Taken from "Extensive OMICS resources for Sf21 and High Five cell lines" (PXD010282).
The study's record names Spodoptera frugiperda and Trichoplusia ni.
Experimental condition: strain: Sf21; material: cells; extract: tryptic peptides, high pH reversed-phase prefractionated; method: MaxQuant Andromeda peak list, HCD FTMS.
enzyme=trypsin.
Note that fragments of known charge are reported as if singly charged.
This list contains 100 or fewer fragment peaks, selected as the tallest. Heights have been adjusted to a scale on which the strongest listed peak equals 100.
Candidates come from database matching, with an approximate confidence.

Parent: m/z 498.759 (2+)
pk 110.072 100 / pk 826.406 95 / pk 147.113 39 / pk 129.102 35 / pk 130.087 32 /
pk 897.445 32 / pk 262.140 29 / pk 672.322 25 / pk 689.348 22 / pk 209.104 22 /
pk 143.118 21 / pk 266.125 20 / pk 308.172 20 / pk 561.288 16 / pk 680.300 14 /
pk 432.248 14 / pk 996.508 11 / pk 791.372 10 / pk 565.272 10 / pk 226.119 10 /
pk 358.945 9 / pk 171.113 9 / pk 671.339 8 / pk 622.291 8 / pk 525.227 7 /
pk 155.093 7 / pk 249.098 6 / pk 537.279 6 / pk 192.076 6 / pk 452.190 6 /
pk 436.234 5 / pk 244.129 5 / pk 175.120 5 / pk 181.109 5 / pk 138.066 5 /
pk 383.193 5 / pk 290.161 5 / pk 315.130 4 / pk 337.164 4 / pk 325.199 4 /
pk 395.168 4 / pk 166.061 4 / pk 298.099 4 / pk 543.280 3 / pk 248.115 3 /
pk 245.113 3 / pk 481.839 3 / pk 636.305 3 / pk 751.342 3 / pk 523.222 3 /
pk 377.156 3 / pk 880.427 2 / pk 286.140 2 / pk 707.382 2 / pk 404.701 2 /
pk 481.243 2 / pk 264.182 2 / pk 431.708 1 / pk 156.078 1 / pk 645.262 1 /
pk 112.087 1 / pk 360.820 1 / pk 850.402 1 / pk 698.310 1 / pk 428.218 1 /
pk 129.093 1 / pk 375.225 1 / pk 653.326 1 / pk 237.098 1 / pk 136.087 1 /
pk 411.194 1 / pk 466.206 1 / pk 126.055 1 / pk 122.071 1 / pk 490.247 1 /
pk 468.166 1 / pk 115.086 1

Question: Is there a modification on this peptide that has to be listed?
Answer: Negative.

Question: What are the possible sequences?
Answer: VAHQEGLDK, 99%

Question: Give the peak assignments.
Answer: 110.072 imm(H), 129.102 y1-H2O, 130.087 y1-NH3, 143.118 a2, 147.113 y1, 171.113 b2, 181.109 internal AH-CO, 209.104 internal AH, 244.129 y2-H2O, 245.113 y2-NH3, 262.140 y2, 266.125 internal HQ, 286.140 internal GLD, 290.161 b3-H2O, 308.172 b3, 315.130 internal QEG, 337.164 internal AHQ, 375.225 y3, 377.156 internal HQE-H2O, 395.168 internal HQE, 404.701 y7-H2O^2, 432.248 y4, 436.234 b4, 452.190 internal HQEG, 466.206 internal AHQE, 490.247 parent-NH3^2, 537.279 a5, 543.280 y5-H2O, 561.288 y5, 565.272 b5, 622.291 b6, 671.339 y6-H2O, 672.322 y6-NH3, 689.348 y6, 826.406 y7, 850.402 b8, 880.427 y8-NH3, 897.445 y8, 996.508 parent

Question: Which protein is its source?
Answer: SFRICE_023510 (SFRICE_023510, A0A2H1W0R4, Spodoptera frugiperda), residues 101 to 109; it is shared, with other genes numbering 1.

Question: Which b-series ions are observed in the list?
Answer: b2, b3, b4, b5, b6 and b8.

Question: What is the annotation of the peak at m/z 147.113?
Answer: m/z 147.113 is identified as y1, representing the last residue (K), charge 1+.